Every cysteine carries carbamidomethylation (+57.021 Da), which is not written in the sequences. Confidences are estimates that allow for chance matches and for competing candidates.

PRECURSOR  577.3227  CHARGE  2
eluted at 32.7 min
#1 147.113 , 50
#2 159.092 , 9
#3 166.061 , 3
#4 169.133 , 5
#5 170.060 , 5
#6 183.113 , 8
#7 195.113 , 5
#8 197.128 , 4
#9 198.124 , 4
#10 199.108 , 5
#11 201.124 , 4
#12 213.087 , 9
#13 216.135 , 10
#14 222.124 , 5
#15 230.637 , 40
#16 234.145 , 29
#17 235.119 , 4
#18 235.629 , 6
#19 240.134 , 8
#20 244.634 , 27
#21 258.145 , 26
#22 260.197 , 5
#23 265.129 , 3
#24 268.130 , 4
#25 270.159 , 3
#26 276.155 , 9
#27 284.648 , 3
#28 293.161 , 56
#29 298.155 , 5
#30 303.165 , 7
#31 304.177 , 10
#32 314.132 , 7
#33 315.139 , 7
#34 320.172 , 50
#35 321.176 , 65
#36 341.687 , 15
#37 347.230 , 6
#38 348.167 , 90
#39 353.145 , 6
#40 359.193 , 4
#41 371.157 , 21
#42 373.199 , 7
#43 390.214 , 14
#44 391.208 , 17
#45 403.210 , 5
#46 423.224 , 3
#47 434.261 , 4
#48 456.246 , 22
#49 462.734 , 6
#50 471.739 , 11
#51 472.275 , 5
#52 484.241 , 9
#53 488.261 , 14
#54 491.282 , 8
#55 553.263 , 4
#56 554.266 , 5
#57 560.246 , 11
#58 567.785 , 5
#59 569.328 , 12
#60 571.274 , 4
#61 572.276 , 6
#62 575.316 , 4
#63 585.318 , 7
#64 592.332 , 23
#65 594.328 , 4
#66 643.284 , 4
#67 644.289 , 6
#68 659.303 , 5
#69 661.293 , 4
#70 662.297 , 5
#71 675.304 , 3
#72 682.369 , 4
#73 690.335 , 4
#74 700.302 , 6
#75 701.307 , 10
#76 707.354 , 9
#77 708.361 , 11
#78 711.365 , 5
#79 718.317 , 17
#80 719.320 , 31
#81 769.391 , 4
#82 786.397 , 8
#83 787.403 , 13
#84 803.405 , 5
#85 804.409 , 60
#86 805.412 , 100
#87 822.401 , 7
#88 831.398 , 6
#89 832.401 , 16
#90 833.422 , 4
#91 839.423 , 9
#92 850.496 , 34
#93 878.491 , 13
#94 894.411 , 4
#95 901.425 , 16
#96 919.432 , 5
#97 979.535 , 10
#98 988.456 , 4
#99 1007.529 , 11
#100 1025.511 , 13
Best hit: RFSPPPPVEK
Confidence in the match: 0.99
Other contenders: none close
Molecular formula: C54H84N14O14
Calculated mass: 1152.6291 Da
Mass error: +1.5 ppm
Backbone bonds with an ion: 8 of 9
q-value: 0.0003
Taxon: Equus caballus
Order not fixed by the main ion series: R1-F2
Matched peaks: 147.113 -> y1, 258.145 -> y2-H2O, 276.155 -> y2, 284.648 -> b5-NH3^2, 293.161 -> b5^2, 304.177 -> b2, 341.687 -> b6^2, 373.199 -> b3-H2O, 390.214 -> b7^2, 391.208 -> b3, 423.224 -> internal PPVE, 472.275 -> y4, 488.261 -> b4, 569.328 -> y5, 585.318 -> b5, 682.369 -> b6, 850.496 -> a8, 878.491 -> b8, 979.535 -> a9, 1007.529 -> b9

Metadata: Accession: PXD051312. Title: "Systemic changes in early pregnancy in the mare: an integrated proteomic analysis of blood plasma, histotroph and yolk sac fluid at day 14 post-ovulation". Biological source: Equus caballus. Proteolytic enzyme: trypsin. Tandem mass spectra were obtained by HCD.